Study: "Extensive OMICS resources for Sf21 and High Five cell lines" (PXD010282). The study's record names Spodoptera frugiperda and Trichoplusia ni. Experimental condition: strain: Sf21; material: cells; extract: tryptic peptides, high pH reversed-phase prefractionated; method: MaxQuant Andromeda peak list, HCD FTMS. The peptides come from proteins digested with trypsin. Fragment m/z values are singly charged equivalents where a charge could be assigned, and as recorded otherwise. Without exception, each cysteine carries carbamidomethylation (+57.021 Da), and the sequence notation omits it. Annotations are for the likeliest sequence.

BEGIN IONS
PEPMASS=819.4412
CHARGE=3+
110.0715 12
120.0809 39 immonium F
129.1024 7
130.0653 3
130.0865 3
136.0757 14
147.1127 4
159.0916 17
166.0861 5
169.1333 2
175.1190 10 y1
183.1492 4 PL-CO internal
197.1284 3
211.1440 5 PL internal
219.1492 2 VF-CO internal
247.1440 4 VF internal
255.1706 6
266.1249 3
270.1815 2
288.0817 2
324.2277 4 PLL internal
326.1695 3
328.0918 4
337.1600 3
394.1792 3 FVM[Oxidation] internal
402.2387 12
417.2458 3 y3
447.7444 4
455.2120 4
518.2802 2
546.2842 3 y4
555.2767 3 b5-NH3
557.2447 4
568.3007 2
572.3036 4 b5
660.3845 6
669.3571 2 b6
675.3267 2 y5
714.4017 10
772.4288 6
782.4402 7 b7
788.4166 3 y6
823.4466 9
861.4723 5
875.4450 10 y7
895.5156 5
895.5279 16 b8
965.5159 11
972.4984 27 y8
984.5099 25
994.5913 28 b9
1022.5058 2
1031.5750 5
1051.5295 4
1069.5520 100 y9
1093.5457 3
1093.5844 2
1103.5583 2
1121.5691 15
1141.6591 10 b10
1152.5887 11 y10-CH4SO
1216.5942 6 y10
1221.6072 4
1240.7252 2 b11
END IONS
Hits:
- KTDLNPLLVFVM[Oxidation]PPSIEELER [99%]
PTMs: oxidation on M12
Molecular formula: C111H182N26O34S
Calculated mass: 2455.3032 Da
Matched intensity: 56%
Bond coverage: 15 of 20
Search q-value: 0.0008